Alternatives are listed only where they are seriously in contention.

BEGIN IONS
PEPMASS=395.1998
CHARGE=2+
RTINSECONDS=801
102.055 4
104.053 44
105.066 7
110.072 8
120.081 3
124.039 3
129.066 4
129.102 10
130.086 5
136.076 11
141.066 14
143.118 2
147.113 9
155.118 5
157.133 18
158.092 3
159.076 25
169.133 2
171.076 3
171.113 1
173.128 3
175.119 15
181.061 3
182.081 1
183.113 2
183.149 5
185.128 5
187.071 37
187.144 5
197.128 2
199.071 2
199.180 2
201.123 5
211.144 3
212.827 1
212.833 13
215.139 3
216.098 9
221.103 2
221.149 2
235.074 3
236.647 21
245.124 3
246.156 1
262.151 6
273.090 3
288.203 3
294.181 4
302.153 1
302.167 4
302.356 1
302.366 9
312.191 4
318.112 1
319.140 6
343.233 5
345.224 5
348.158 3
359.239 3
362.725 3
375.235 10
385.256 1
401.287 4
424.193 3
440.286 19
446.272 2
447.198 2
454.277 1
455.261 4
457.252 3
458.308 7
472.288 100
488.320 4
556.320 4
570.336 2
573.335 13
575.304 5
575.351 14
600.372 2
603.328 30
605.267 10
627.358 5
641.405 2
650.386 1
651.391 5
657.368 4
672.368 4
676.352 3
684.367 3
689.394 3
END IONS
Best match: GEMPISR - very likely
PTMs: none
Elemental formula: C32H56N10O11S
Calculated mass: 788.3851 Da
Precursor mass error: -0.0 ppm
Cleavages seen: 5 of 6
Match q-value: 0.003
Measured neutral mass: 788.385 Da
Residues whose order the peaks leave open: G1-E2
Explained peaks: 102.06 = immonium E, 104.05 = immonium M, 158.09 = y1-NH3, 159.08 = a2, 173.13 = internal-IS-CO, 175.12 = y1, 183.11 = internal-IS-H2O, 183.15 = internal-PI-CO, 187.07 = b2, 201.12 = internal-IS, 211.14 = internal-PI, 236.65 = y4²⁺, 245.12 = y2-NH3, 262.15 = y2, 302.17 = y5²⁺, 318.11 = b3, 375.24 = y3, 454.28 = y4-H2O, 455.26 = y4-NH3, 472.29 = y4, 603.33 = y5

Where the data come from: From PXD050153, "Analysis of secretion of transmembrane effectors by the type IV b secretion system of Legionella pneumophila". Sample: Legionella pneumophila. The sample was digested using trypsin. Instrument: Q Exactive (fragmentation by HCD).